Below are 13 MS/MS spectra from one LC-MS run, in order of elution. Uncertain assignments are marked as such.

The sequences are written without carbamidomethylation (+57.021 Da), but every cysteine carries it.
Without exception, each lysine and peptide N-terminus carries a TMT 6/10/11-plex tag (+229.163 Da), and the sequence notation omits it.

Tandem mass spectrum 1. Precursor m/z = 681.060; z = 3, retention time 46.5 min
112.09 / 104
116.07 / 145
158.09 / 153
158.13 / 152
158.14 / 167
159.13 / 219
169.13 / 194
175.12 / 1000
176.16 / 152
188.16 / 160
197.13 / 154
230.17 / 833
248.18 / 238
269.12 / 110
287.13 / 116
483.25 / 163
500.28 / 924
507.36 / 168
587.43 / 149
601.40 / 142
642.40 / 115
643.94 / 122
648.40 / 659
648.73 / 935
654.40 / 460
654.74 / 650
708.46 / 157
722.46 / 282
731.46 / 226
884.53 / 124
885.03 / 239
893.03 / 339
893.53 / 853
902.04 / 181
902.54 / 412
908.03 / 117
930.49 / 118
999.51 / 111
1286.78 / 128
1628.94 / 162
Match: KKS[Phospho]TSLEPVER, secure, 98%
Molecular formula: C78[13C]12H157N19[15N]3O28P
Calculated mass: 2040.1589 Da
Explained intensity: 52%
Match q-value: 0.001
Measured neutral mass: 2040.158 Da
Explained peaks:
y1: 175.12
y4: 500.28
y8: 930.49
b1: 587.43
y1-17: 158.09
y2-17: 287.13
y4-17: 483.25
y9-98: 999.51
b3-98^2+: 507.36
b5-98^2+: 601.40
b7-98^2+: 722.46
b10-98^2+: 885.03
parent-98^3+: 648.40
imm. R-17: 112.09
tag ion: 230.17
parent-98^3+ isotope: 648.73

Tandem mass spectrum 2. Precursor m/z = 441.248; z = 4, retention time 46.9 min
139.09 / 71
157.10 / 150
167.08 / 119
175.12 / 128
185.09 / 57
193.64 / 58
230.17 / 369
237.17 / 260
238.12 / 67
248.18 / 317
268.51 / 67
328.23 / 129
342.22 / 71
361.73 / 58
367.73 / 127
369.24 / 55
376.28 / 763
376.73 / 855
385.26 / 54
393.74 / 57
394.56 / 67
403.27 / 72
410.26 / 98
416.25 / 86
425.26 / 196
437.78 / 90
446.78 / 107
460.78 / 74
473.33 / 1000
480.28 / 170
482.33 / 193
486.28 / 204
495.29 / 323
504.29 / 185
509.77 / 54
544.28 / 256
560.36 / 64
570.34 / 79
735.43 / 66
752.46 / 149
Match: RLPSS[Phospho]PASPSPK, probable, 95%
Molecular formula: C69[13C]8H131N18[15N]2O24P
Calculated mass: 1760.9592 Da
Explained intensity: 66%
Measured neutral mass: 1760.963 Da
Explained peaks:
y1: 376.28
y2: 473.33
y2^2+: 237.17
y3: 560.36
b1^2+: 193.64
b4^2+: 342.22
b7^2+: 509.77
b2-17: 482.33
b5-98: 752.46
b5-98^2+: 376.73
b6-98^2+: 425.26
b7-98^2+: 460.78
b8-98^2+: 504.29
b8-18^2+: 544.28
internal PS-28: 157.10
internal PS-18: 167.08
internal PS: 185.09
tag ion: 230.17

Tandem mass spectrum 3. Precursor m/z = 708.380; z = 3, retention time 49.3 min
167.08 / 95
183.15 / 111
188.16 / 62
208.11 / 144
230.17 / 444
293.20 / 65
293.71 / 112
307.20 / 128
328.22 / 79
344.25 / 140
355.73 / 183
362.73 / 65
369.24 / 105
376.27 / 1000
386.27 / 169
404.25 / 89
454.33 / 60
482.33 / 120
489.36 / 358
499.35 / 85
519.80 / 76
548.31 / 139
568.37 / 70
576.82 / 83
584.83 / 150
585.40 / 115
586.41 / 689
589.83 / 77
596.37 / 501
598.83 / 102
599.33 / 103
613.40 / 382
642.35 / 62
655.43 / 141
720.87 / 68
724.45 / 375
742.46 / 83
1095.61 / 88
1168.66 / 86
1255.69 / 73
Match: RINPPSSGGTSSS[Phospho]PIK, probable, 95%
Molecular formula: C82[13C]8H154N23[15N]2O31P
Calculated mass: 2122.1189 Da
Explained intensity: 74%
Measured neutral mass: 2122.118 Da
Explained peaks:
y1: 376.27
y2: 489.36
y3: 586.41
y3^2+: 293.71
b1: 386.27
b3: 613.40
b3^2+: 307.20
b4^2+: 355.73
b5^2+: 404.25
b8^2+: 519.80
b9: 1095.61
b9^2+: 548.31
b10^2+: 598.83
b11^2+: 642.35
y4-98: 655.43
y4-98^2+: 328.22
y5-98: 742.46
b2-17: 482.33
b3-17: 596.37
b10-18^2+: 589.83
a3: 585.40
tag ion: 230.17
b10^2+ isotope: 599.33

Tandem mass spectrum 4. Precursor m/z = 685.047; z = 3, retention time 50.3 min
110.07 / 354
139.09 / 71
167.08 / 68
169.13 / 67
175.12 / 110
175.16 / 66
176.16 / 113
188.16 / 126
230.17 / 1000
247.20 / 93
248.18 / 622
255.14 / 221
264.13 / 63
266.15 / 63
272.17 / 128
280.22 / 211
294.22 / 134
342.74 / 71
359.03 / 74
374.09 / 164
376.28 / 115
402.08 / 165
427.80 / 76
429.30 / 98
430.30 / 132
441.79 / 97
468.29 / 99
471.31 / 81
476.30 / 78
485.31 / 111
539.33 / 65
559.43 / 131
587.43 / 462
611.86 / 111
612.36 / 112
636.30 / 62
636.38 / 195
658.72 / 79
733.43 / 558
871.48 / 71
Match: KPPTSPSS[Phospho]PPAPVPR, uncertain, 60% / KPPTS[Phospho]PSSPPAPVPR, outside chance, 30% / KPPTSPS[Phospho]SPPAPVPR, outside chance, 10%
Measured neutral mass: 2052.119 Da
Explained peaks (first sequence):
y1: 175.12
y2: 272.17
y4: 468.29
y5: 539.33
y6: 636.38
y7: 733.43
b1: 587.43
b1^2+: 294.22
b2^2+: 342.74
b4^2+: 441.79
b5^2+: 485.31
y2-17: 255.14
b5-18^2+: 476.30
b8-98^2+: 611.86
a1: 559.43
internal PPA: 266.15
tag ion: 230.17
b8-98^2+ isotope: 612.36

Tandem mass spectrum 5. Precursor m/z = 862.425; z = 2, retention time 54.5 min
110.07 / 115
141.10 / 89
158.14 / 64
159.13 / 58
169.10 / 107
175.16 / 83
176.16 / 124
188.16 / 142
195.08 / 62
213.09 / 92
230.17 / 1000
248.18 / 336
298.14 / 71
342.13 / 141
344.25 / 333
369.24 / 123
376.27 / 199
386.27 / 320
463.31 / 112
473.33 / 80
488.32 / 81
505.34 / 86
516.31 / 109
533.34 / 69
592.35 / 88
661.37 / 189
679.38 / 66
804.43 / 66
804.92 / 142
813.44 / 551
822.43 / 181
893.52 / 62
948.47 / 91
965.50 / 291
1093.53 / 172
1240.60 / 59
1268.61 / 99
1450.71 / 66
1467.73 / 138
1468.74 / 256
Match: RFPGYDS[Phospho]ESK, secure, 99%
Molecular formula: C68[13C]8H117N16[15N]2O25P
Calculated mass: 1722.8384 Da
Explained intensity: 51%
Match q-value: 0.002
Measured neutral mass: 1722.835 Da
Explained peaks:
y1: 376.27
y2: 463.31
y3: 592.35
b1: 386.27
b2: 533.34
b6: 965.50
y4-98: 661.37
y8-98: 1093.53
y9-98: 1240.60
b2-17: 516.31
b6-17: 948.47
a2: 505.34
parent-98^2+: 813.44
tag ion: 230.17

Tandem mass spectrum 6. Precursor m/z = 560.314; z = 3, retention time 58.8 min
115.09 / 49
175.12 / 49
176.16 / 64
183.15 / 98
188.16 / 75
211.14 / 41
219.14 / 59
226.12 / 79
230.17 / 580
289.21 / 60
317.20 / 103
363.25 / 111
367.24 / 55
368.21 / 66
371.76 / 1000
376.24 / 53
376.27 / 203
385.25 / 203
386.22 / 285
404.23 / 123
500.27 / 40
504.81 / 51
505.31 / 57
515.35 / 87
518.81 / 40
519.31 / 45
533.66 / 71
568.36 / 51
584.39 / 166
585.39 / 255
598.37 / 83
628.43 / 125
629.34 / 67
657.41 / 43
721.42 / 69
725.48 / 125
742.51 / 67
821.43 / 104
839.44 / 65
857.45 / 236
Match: SS[Phospho]PQLDPLRK, probable, 90%
Molecular formula: C65[13C]8H126N17[15N]2O23P
Calculated mass: 1677.9221 Da
Explained intensity: 61%
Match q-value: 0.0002
Measured neutral mass: 1677.920 Da
Explained peaks:
y1: 376.27
y4: 742.51
y4^2+: 371.76
y8^2+: 598.37
b1: 317.20
y2-17: 515.35
y3-17: 628.43
y4-17: 725.48
y4-17^2+: 363.25
b2-98: 386.22
b6-98: 839.44
a1: 289.21
internal PL-28: 183.15
internal PL: 211.14
internal PQ: 226.12
internal PLR: 367.24
tag ion: 230.17

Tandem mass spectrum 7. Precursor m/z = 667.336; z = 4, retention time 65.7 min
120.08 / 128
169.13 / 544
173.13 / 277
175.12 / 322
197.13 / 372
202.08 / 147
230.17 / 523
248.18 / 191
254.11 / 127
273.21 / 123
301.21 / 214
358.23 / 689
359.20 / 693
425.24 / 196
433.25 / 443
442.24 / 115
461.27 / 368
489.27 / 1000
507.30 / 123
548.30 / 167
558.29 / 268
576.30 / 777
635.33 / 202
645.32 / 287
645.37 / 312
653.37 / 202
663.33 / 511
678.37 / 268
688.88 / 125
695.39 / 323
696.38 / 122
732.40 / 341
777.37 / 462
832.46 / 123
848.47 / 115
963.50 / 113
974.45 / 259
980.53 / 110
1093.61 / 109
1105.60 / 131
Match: AGMSSNQSISSPVLDAVPRT[Phospho]PSR, secure, 98%
Molecular formula: C105[13C]4H186N32[15N]O40PS
Calculated mass: 2665.3098 Da
Explained intensity: 85%
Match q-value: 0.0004
Measured neutral mass: 2665.315 Da
Explained peaks:
y1: 175.12
y3: 359.20
b1: 301.21
b2: 358.23
b3: 489.27
b4: 576.30
b5: 663.33
b6: 777.37
y4-98: 442.24
y6-98: 695.39
y8-98^2+: 433.25
y9-98: 980.53
y10-98: 1093.61
y12-98^2+: 645.37
y13-98^2+: 688.88
y14-98^2+: 732.40
y16-98^2+: 832.46
b4-18: 558.29
b5-18: 645.32
b8-18: 974.45
a1: 273.21
a3: 461.27
a4: 548.30
a5: 635.33
internal PV-28: 169.13
internal PV: 197.13
internal SN: 202.08
internal PVLD: 425.24
tag ion: 230.17

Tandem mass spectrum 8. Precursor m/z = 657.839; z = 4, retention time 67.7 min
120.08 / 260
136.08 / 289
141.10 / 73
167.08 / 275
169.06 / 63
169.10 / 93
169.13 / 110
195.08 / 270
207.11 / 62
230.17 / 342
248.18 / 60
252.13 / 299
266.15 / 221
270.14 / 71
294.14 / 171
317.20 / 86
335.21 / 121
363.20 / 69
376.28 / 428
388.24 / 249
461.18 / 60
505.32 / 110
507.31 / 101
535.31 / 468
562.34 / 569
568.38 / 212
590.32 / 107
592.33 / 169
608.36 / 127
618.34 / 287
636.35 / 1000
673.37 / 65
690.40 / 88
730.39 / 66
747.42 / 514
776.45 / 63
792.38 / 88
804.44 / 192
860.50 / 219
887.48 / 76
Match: SAFTPATATGSS[Phospho]PSPVLGQGEK, outside chance, 35% / SAFTPATATGSSPS[Phospho]PVLGQGEK, outside chance, 30% / SAFTPAT[Phospho]ATGSSPSPVLGQGEK, outside chance, 10% / SAFTPATAT[Phospho]GSSPSPVLGQGEK, outside chance, 10%
Measured neutral mass: 2627.327 Da
Explained peaks (first sequence):
y1: 376.28
y2: 505.32
y3: 562.34
y4: 690.40
y5: 747.42
y6: 860.50
b1: 317.20
b2: 388.24
b3: 535.31
b4: 636.35
b6: 804.44
y4-17: 673.37
y5-17: 730.39
b4-18: 618.34
b7-18: 887.48
a3: 507.31
a4: 608.36
a6: 776.45
internal PA-28: 141.10
internal PA: 169.10
internal TPA-18: 252.13
internal TPA: 270.14
imm. F: 120.08
tag ion: 230.17

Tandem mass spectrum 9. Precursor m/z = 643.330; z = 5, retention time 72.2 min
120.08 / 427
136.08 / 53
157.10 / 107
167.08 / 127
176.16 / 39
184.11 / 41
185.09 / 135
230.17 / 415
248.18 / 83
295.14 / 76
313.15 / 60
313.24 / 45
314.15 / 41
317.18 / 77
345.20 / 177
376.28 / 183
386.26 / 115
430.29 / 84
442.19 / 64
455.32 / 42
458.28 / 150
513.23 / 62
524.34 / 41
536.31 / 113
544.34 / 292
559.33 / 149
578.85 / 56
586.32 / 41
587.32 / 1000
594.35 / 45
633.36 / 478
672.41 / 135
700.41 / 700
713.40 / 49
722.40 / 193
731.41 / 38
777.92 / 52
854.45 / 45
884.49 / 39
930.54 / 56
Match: DLELPSQEAPSFQGTES[Phospho]PKPCK, probable, 95%
Molecular formula: C129[13C]12H226N30[15N]3O47PS
Calculated mass: 3211.6081 Da
Explained intensity: 87%
Measured neutral mass: 3211.614 Da
Explained peaks:
y1: 376.28
y2: 536.31
y3: 633.36
y3^2+: 317.18
y5^2+: 544.34
b1: 345.20
b2: 458.28
b3: 587.32
b4: 700.41
b6: 884.49
y6-98^2+: 578.85
y9-98^2+: 722.40
a2: 430.29
a3: 559.33
a4: 672.41
internal PS-28: 157.10
internal PS-18: 167.08
internal PS: 185.09
internal PSQ-18: 295.14
internal PSQ: 313.15
internal PSQE: 442.19
internal PK: 455.32
internal PSQEA: 513.23
imm. F: 120.08
tag ion: 230.17

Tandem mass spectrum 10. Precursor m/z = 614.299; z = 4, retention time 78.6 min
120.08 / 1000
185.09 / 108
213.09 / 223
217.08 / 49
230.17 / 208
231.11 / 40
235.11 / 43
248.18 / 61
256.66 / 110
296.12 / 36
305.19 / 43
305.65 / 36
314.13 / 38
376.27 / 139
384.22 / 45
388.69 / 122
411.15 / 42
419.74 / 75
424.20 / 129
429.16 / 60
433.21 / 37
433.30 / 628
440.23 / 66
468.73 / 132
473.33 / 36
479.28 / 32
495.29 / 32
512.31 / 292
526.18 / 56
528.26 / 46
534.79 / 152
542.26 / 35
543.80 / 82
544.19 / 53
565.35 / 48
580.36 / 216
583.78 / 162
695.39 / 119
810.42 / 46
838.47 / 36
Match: RGS[Phospho]PSAAFTFPDTDDFGK, secure, 99%
Molecular formula: C101[13C]8H163N24[15N]2O36P
Calculated mass: 2453.1670 Da
Explained intensity: 87%
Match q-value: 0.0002
Measured neutral mass: 2453.167 Da
Explained peaks:
y1: 376.27
y2: 433.30
y3: 580.36
y4: 695.39
y5: 810.42
b3^2+: 305.65
b6^2+: 433.21
b7^2+: 468.73
b8^2+: 542.26
b3-98: 512.31
b3-98^2+: 256.66
b4-98^2+: 305.19
b5-18^2+: 388.69
b6-98^2+: 384.22
b6-18^2+: 424.20
b7-98: 838.47
b7-98^2+: 419.74
b9-98^2+: 543.80
b9-18^2+: 583.78
internal PS: 185.09
internal PD: 213.09
internal DT: 217.08
internal PDT-18: 296.12
internal PDT: 314.13
internal PDTD: 429.16
internal PDTDD: 544.19
imm. F: 120.08
tag ion: 230.17

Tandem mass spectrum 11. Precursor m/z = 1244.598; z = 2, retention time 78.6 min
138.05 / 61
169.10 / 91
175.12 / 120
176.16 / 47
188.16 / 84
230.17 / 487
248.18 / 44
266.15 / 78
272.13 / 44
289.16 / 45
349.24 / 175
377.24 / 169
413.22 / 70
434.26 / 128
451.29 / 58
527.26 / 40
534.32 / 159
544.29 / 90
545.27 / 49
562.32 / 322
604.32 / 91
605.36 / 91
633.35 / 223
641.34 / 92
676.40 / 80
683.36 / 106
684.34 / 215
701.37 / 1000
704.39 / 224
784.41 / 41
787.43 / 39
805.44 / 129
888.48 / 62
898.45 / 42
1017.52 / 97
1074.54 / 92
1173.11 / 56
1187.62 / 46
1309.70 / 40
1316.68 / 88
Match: FGQAATM[Oxidation]EGIGAIGGT[Phospho]PPAFNR, secure, 99%
Molecular formula: C103[13C]4H168N28[15N]O35PS
Calculated mass: 2487.1821 Da
Explained intensity: 85%
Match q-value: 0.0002
Measured neutral mass: 2487.181 Da
Explained peaks:
y1: 175.12
y2: 289.16
y5: 604.32
y6: 701.37
b1: 377.24
b2: 434.26
b3: 562.32
b4: 633.35
b5: 704.39
b6: 805.44
y2-17: 272.13
y6-17: 684.34
y7-98: 784.41
y9-98: 898.45
y14-98: 1309.70
b6-18: 787.43
b7-64: 888.48
b8-64: 1017.52
b9-64: 1074.54
b10-64: 1187.62
a1: 349.24
a3: 534.32
a4: 605.36
a5: 676.40
internal PA: 169.10
internal PPA: 266.15
internal PPAF: 413.22
internal PPAFN: 527.26
tag ion: 230.17

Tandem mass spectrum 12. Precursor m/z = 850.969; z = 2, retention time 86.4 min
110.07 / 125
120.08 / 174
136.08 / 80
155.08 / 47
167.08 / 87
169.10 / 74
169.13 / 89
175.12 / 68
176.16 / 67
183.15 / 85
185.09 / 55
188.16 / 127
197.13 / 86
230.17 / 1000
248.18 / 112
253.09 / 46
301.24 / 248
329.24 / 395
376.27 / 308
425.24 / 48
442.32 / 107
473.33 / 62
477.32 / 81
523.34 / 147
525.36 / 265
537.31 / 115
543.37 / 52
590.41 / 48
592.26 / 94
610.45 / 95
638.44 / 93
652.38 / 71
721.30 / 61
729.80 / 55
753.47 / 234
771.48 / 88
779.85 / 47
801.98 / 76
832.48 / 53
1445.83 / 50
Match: VLTIDPT[Phospho]EFK, uncertain, 60% / VLT[Phospho]IDPTEFK, outside chance, 35%
Measured neutral mass: 1699.923 Da
Explained peaks (first sequence):
y1: 376.27
y2: 523.34
y3: 652.38
b1: 329.24
b2: 442.32
b3: 543.37
b5: 771.48
y5-98: 832.48
b3-18: 525.36
b4-18: 638.44
b5-18: 753.47
a1: 301.24
parent-98^2+: 801.98
imm. F: 120.08
tag ion: 230.17

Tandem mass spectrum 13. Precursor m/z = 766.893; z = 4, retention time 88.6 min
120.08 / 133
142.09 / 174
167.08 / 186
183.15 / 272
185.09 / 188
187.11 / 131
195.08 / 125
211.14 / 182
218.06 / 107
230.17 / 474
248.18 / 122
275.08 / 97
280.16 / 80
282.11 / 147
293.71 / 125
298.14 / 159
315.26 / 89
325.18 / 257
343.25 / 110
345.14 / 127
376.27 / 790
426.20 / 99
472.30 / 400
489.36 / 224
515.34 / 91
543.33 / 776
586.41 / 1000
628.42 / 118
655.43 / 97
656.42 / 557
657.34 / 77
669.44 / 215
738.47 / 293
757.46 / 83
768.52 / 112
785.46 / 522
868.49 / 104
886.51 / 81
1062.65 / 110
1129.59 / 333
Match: LEAIETQDPSLGCGLPLNCT[Phospho]PIK, secure, 98%
Molecular formula: C124[13C]8H221N30[15N]2O44PS2
Calculated mass: 3063.5428 Da
Explained intensity: 80%
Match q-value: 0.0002
Measured neutral mass: 3063.543 Da
Explained peaks:
y1: 376.27
y2: 489.36
y3: 586.41
y3^2+: 293.71
b1: 343.25
b2: 472.30
b3: 543.33
b4: 656.42
b5: 785.46
b6: 886.51
b8: 1129.59
y4-98: 669.44
b6-18: 868.49
a1: 315.26
a3: 515.34
a4: 628.42
a5: 757.46
internal PS-18: 167.08
internal LP-28: 183.15
internal PS: 185.09
internal LP: 211.14
internal GC: 218.06
internal NC: 275.08
internal PLN: 325.18
internal TQD: 345.14
tag ion: 230.17

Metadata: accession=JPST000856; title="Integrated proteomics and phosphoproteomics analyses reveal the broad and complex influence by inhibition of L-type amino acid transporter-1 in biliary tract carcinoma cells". The sample originates from Homo sapiens. Experimental condition: strain: KKU-213; material: biliary tract cancer cells; extract: IMAC phosphopeptide enrichment. The digest was prepared with trypsin. The measurements were made on Q Exactive.